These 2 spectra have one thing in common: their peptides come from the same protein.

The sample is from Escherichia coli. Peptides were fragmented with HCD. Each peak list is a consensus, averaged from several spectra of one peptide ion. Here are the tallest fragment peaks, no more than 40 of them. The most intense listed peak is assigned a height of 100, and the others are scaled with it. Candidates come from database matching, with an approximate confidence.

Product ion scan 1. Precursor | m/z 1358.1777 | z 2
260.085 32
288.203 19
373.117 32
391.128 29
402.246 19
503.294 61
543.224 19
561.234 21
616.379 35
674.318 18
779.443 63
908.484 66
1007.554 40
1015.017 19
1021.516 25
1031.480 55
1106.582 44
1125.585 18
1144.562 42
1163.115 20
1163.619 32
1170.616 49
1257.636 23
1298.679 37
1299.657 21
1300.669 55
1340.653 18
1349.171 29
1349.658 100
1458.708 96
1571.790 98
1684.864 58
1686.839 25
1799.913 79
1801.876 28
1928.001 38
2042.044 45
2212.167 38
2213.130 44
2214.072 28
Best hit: DGSMIGLNKDILC(cam)QYVEYITNIR 0.99
Matched peaks:
- 288.203: y2 +IR
- 402.246: y3 +N
- 503.294: y4 +T
- 616.379: y5 +I
- 779.443: y6 +Y
- 908.484: y7 +E
- 1007.554: y8 +V
- 1170.616: y9 +Y
- 1298.679: y10 +Q
- 1458.708: y11 +C(cam)
- 1571.790: y12 +L
- 1684.864: y13 +I
- 1799.913: y14 +D
- 1928.001: y15 +K
- 2042.044: y16 +N
- 1021.516: y16^2
- 2212.167: y18 +GL
- 1106.582: y18^2
- 1163.115: y19^2 +I
- 1300.669: y22^2 +GSM
- 260.085: b3 +DGS
- 391.128: b4 +M
- 561.234: b6 +IG
- 674.318: b7 +L
- 1031.480: b10 +NKD
- 1144.562: b11 +I
- 1257.636: b12 +L
- 373.117: b4-18
- 543.224: b6-18
- 1349.171: precursor-18^2
- 1349.658: precursor-17^2
- 1163.619: y19^2 M+1

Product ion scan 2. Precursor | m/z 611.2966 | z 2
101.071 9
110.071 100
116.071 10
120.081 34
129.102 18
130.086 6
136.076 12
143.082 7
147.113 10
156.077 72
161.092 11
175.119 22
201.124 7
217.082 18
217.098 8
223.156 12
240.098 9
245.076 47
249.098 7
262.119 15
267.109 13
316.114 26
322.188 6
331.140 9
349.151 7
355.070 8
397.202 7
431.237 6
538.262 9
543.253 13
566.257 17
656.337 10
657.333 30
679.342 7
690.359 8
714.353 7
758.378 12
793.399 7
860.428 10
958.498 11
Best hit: DEALHLTGTQH 0.99
Matched peaks:
- 156.077: y1 +H
- 543.253: y5
- 656.337: y6 +L
- 793.399: y7 +H
- 397.202: y7^2
- 245.076: b2 +DE
- 316.114: b3 +A
- 566.257: b5 +LH
- 679.342: b6 +L
- 267.109: y2-17
- 217.082: a2
- 538.262: a5
- 322.188: internal ALH
- 101.071: imm Q
- 110.071: imm H

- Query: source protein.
  Ribonucleoside-diphosphate reductase 1 subunit beta (nrdB, P69924).

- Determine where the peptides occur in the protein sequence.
  DEALHLTGTQH (238-248), DGSMIGLNKDILCQYVEYITNIR (294-316).

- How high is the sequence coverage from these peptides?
  Out of 376 residues, 34; that is 9%.